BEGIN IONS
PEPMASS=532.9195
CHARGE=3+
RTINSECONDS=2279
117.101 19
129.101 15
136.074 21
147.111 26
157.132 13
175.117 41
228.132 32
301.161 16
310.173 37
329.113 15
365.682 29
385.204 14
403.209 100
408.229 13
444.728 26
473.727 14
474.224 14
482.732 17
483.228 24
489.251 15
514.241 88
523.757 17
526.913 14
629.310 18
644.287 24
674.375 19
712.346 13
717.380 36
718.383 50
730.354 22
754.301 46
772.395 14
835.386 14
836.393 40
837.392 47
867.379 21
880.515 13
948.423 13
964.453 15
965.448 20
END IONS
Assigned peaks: [(754.301, "y5+"), (310.173, "y2+"), (365.682, "b6++"), (147.111, "y1+"), (644.287, "b10++"), (730.354, "b6+"), (136.074, "Y immonium"), (867.379, "y6+"), (629.310, "b5+"), (129.101, "y1-H2O+"), (526.913, "precursor-H2O+++"), (712.346, "b6-H2O+")]
Top candidate: HRTAYTITC[+125.0477]DYK (0.90)
Formula: C70H105N19O22S; Theoretical neutral mass: 1595.7402 Da; Share of listed intensity explained: 27%; Bond coverage: 5 of 11; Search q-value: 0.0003; Order not fixed by the main ion series: H1-Y5, T8-D10

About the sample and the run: Species in the dataset: Yarrowia lipolytica and Rhodotorula toruloides. Sample details: strain: IFO0880; material: cells; method: label-free data-dependent acquisition, Orbitrap Fusion Lumos. Protease: trypsin. The experiment used HCD for fragmentation.